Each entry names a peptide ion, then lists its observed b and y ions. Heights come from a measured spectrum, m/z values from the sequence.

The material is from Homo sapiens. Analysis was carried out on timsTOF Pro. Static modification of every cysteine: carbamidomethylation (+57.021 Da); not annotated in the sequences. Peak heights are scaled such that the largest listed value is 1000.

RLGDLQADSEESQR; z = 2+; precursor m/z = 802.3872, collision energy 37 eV
- (390.2096, 620) y(3)
- (442.2408, 512) b(4)
- (519.2521, 91) y(4)
- (648.2947, 190) y(5)
- (683.3835, 388) b(6)
- (735.3268, 1000) y(6)
- (754.4206, 281) b(7)
- (869.4476, 413) b(8)
- (921.3908, 207) y(8)
- (1162.5334, 83) y(10)
- (1214.5648, 91) b(11)

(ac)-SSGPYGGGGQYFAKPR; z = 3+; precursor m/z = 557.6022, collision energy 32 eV
- (272.1717, 385) y(2)
- (400.2667, 307) y(3)
- (455.2507, 536) y(7)^2+
- (471.3038, 520) y(4)
- (512.2722, 855) y(9)^2+
- (540.7829, 743) y(10)^2+
- (569.2936, 1000) y(11)^2+
- (618.3722, 480) y(5)
- (648.2624, 156) b(7)
- (650.8253, 251) y(12)^2+
- (699.3517, 341) y(13)^2+
- (727.8624, 363) y(14)^2+
- (781.4355, 480) y(6)
- (909.4941, 352) y(7)
- (966.5156, 151) y(8)
- (1023.5370, 61) y(9)
- (1080.5585, 134) y(10)
- (1137.5800, 117) y(11)
- (1300.6433, 307) y(12)

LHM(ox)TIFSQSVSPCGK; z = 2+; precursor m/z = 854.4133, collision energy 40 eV
- (251.1503, 526) b(2)
- (364.1649, 474) y(3)
- (398.1856, 705) b(3)
- (461.2177, 1000) y(4)
- (499.2333, 568) b(4)
- (548.2497, 884) y(5)
- (612.3174, 526) b(5)
- (647.3181, 263) y(6)
- (734.3502, 421) y(7)
- (759.3858, 716) b(6)
- (846.4178, 947) b(7)
- (949.4407, 274) y(9)
- (974.4764, 463) b(8)
- (1096.5092, 621) y(10)
- (1160.5769, 337) b(10)
- (1209.5933, 284) y(11)
- (1247.6089, 526) b(11)
- (1310.6409, 463) y(12)
- (1457.6763, 284) y(13)

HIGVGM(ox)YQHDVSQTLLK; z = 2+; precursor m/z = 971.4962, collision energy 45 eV
- (373.2809, 229) y(3)
- (474.3286, 574) y(4)
- (689.4192, 1000) y(6)
- (788.4876, 394) y(7)
- (1040.5735, 475) y(9)
- (1154.5048, 410) b(10)

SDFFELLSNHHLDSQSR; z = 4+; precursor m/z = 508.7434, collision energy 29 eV
- (350.1347, 554) b(3)
- (390.2096, 362) y(3)
- (421.7094, 441) y(7)^2+
- (477.2416, 1000) y(4)
- (490.2389, 763) y(8)^2+
- (497.2031, 345) b(4)
- (547.2603, 198) y(9)^2+
- (590.7763, 813) y(10)^2+
- (592.2686, 734) y(5)
- (626.2457, 328) b(5)
- (647.3184, 220) y(11)^2+
- (703.8604, 356) y(12)^2+
- (705.3526, 514) y(6)
- (739.3297, 130) b(6)
- (768.3817, 480) y(13)^2+
- (841.9159, 390) y(14)^2+
- (842.4115, 978) y(7)
- (852.4138, 390) b(7)
- (979.4704, 367) y(8)
- (1093.5133, 169) y(9)
- (1180.5454, 164) y(10)
- (1190.5476, 79) b(10)
- (1293.6294, 254) y(11)

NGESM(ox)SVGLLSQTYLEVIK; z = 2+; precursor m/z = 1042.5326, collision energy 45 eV
- (260.1969, 857) y(2)
- (359.2653, 1000) y(3)
- (488.3079, 403) y(4)
- (601.3920, 571) y(5)
- (764.4553, 506) y(6)
- (865.5029, 688) y(7)
- (1080.5935, 364) y(9)
- (1193.6776, 273) y(10)
- (1306.7617, 338) y(11)
- (1363.7832, 286) y(12)
- (1462.8516, 935) y(13)

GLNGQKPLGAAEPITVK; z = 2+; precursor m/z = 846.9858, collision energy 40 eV
- (246.1812, 244) y(2)
- (342.1772, 622) b(4)
- (347.2289, 1000) y(3)
- (460.3130, 267) y(4)
- (470.2358, 633) b(5)
- (557.3657, 533) y(5)
- (598.3307, 567) b(6)
- (686.4083, 122) y(6)
- (936.5261, 544) b(10)
- (998.5881, 411) y(10)
- (1095.6409, 433) y(11)
- (1136.6058, 556) b(12)
- (1233.6586, 589) b(13)
- (1346.7427, 533) b(14)

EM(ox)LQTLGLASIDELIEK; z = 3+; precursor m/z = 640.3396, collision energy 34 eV
- (276.1554, 338) y(2)
- (277.0853, 401) b(2)
- (389.2395, 366) y(3)
- (390.1693, 605) b(3)
- (473.7582, 718) y(8)^2+
- (502.3235, 430) y(4)
- (518.2279, 218) b(4)
- (619.2756, 599) b(5)
- (631.3661, 549) y(5)
- (732.3597, 690) b(6)
- (746.3931, 1000) y(6)
- (789.3811, 408) b(7)
- (859.4771, 310) y(7)
- (902.4652, 416) b(8)
- (946.5092, 70) y(8)
- (973.5023, 190) b(9)
- (1017.5463, 211) y(9)

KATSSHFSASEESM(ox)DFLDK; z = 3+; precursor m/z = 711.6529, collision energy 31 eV
- (375.2238, 322) y(3)
- (380.1928, 487) b(7)^2+
- (423.7089, 957) b(8)^2+
- (436.1969, 504) y(7)^2+
- (459.2274, 730) b(9)^2+
- (475.2511, 600) b(5)
- (502.7434, 705) b(10)^2+
- (522.2922, 339) y(4)
- (567.2647, 487) b(11)^2+
- (612.3100, 548) b(6)
- (631.7860, 513) b(12)^2+
- (637.3192, 687) y(5)
- (675.3021, 530) b(13)^2+
- (748.8198, 722) b(14)^2+
- (784.3546, 609) y(6)
- (806.3332, 748) b(15)^2+
- (829.8538, 730) y(14)^2+
- (871.3866, 548) y(7)
- (879.8674, 217) b(16)^2+
- (917.4476, 409) b(9)
- (967.4097, 678) y(17)^2+
- (993.9229, 1000) b(18)^2+
- (1000.4292, 583) y(8)
- (1002.9282, 478) y(18)^2+
- (1216.5038, 191) y(10)
- (1262.5648, 104) b(12)

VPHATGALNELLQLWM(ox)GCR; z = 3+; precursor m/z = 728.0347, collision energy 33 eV
- (334.1874, 289) b(3)
- (335.1496, 428) y(2)
- (363.1465, 384) y(5)^2+
- (392.1711, 654) y(3)
- (405.2245, 226) b(4)
- (419.6886, 384) y(6)^2+
- (483.7178, 296) y(7)^2+
- (495.7538, 390) b(10)^2+
- (506.2722, 321) b(5)
- (539.2065, 541) y(4)
- (540.2599, 604) y(8)^2+
- (552.2958, 440) b(11)^2+
- (608.8379, 365) b(12)^2+
- (634.3307, 522) b(7)
- (672.8671, 604) b(13)^2+
- (725.2858, 1000) y(5)
- (729.4092, 88) b(14)^2+
- (747.4148, 189) b(8)
- (838.3698, 440) y(6)
- (861.4577, 358) b(9)
- (895.9666, 484) b(16)^2+
- (924.4773, 346) b(17)^2+
- (966.4284, 176) y(7)
- (990.5003, 352) b(10)
- (1004.4926, 226) b(18)^2+
- (1079.5125, 151) y(8)
- (1103.5844, 472) b(11)
- (1216.6685, 195) b(12)

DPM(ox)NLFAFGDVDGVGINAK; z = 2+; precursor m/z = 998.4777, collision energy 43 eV
- (332.1928, 646) y(3)
- (360.1224, 448) b(3)
- (445.2769, 750) y(4)
- (474.1653, 865) b(4)
- (502.2984, 854) y(5)
- (587.2494, 1000) b(5)
- (658.3882, 948) y(7)
- (734.3178, 646) b(6)
- (773.4152, 531) y(8)
- (805.3549, 427) b(7)
- (872.4836, 323) y(9)
- (952.4233, 385) b(8)
- (987.5106, 510) y(10)
- (1044.5320, 104) y(11)
- (1191.6005, 406) y(12)
- (1223.5402, 604) b(11)
- (1262.6376, 312) y(13)
- (1338.5671, 104) b(12)
- (1409.7059, 156) y(14)